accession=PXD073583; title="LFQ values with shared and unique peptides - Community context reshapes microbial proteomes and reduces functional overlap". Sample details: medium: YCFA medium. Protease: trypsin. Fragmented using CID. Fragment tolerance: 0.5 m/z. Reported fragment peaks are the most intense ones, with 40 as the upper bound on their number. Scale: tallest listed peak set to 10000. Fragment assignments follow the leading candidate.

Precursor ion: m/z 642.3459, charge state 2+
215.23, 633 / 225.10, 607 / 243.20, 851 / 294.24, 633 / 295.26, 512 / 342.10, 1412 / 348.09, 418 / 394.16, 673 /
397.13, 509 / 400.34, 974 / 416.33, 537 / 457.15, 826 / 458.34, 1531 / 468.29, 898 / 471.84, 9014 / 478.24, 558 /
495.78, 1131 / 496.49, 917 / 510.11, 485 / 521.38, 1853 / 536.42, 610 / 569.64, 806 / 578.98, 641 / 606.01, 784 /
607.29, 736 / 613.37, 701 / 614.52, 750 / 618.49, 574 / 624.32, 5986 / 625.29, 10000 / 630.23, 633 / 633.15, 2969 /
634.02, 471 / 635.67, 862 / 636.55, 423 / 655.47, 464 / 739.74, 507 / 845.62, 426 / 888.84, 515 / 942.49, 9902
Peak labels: a2+ = 215.23, b2-H2O+ = 225.10, b2+ = 243.20, b3+ = 342.10, a5+ = 468.29, y10++ = 471.84, b5-H2O+ = 478.24, b5+ = 496.49, y11++ = 521.38, y6+ = 618.49, parent-H2O++ = 633.15, y9+ = 845.62, y10+ = 942.49
Peptide call: ELVPGAVDGAVEK
Estimated probability: 0.90
Modified residues: none | Calculated monoisotopic mass: 1282.6769 Da | Explained intensity: 48% | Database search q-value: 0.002 | Order taken from the database: E1-L2, A6-V7, D8-K13